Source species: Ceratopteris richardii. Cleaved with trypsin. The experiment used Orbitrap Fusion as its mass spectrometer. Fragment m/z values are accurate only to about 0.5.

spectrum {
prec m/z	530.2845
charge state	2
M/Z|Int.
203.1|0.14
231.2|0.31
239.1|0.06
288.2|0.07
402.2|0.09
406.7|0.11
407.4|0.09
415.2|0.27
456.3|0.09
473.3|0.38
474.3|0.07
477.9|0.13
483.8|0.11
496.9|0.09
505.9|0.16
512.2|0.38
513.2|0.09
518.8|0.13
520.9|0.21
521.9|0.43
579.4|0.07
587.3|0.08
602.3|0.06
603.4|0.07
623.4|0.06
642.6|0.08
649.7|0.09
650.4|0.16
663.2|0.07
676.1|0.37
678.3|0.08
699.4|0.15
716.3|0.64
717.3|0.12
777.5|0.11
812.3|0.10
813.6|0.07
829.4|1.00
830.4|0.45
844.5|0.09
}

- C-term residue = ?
  Arginine, R.

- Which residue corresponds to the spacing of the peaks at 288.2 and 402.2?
  Observed difference: 114.0. Matching residue: asparagine (N). Residue mass: 114.0.

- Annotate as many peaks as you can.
  288.2 is y2, 402.2 is y3, 473.3 is y4, 602.3 is y5, 716.3 is y6, 829.4 is y7, 415.2 is y7++, 231.2 is b2, 587.3 is b5, 699.4 is y6-NH3, 203.1 is a2, 474.3 is y4 iso1, 717.3 is y6 iso1, 830.4 is y7 iso1

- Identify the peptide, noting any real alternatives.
  MVLNEANLR
Reliability: 99%

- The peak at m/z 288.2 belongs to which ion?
  Assignment for m/z 288.2: y2, i.e. the last 2 residues (LR), charge 1+.

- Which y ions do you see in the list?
  y2, y3, y4, y5, y6 and y7.